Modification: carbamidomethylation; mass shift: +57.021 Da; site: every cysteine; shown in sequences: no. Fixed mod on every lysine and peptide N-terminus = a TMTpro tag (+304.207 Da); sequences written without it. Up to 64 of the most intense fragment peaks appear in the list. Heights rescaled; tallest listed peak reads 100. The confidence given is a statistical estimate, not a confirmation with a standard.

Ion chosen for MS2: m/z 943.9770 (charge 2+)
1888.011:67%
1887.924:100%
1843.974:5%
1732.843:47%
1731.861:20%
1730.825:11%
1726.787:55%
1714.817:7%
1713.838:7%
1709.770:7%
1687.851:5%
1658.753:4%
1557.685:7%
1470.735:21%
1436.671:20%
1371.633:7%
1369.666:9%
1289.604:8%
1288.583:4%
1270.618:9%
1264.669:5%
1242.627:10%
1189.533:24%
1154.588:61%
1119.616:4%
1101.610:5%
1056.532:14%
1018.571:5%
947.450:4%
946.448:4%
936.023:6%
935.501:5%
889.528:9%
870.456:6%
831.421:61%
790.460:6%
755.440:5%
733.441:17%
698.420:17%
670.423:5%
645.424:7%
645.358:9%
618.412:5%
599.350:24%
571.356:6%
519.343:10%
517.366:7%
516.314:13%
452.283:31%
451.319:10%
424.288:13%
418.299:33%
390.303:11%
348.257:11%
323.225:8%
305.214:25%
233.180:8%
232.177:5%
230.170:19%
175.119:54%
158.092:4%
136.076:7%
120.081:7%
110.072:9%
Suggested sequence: FFVGGEDGEELLDR 99%
Mods: only the fixed ones | Molecular formula: C78[13C]7H128N18[15N]2O28 | Monoisotopic mass: 1885.9382 Da | Mass error: +0.6 ppm | Bond coverage: 9 of 13 | Protein's organism: Python bivittatus | Precursor neutral mass: 1885.939 Da | Order taken from the database: G5-E6, G8-E9, L11-D13
Labelled peaks:
175.119  y1
516.314  y4
645.358  y5
831.421  y7
946.448  y8
1189.533  y11
452.283  b1
599.350  b2
698.420  b3
755.440  b4
1056.532  b7
1371.633  b10
158.092  y1-NH3
424.288  a1
571.356  a2
670.423  a3
120.081  immonium F
305.214  whole tag
947.450  y8 isotope

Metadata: The sample is from Python bivittatus. Recorded for this sample: material: heart ventricle tissue; mixed: pooled feeding timepoints (TMT multiplex). Cleavage enzyme: trypsin. What were the spectra measured on? Q Exactive HF-X. Fragments with a clear isotope pattern were recalculated as singly charged ions.